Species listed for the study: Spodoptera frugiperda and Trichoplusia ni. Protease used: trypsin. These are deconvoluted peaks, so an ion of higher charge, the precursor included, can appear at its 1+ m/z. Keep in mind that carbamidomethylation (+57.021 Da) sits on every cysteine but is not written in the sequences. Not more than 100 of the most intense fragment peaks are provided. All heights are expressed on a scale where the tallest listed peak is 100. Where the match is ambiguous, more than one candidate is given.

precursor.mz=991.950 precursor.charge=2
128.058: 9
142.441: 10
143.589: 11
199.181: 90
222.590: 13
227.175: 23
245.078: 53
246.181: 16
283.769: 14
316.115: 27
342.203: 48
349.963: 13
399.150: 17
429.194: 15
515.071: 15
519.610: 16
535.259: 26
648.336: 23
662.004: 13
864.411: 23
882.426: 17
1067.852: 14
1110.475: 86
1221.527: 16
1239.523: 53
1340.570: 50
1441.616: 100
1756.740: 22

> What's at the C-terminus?
K (lysine).

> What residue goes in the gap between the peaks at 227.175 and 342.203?
The gap amounts to 115.028; the matching residue is aspartate (D) at residue mass 115.027.

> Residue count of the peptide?
Peptide length = 17 residues.

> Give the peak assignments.
246.181  y2 +VK
535.259  y4 +CE
648.336  y5 +L
864.411  y7 +SE
1110.475  y9 +MD
1239.523  y10 +E
1340.570  y11 +T
1441.616  y12 +T
1756.740  y15 +DEA
227.175  b2 +LI
342.203  b3 +D
199.181  a2
245.078  int(DE)
316.115  int(DEA)

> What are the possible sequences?
LIDEATTEMDSELCEVK
Estimated confidence: confident

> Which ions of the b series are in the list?
b2 and b3.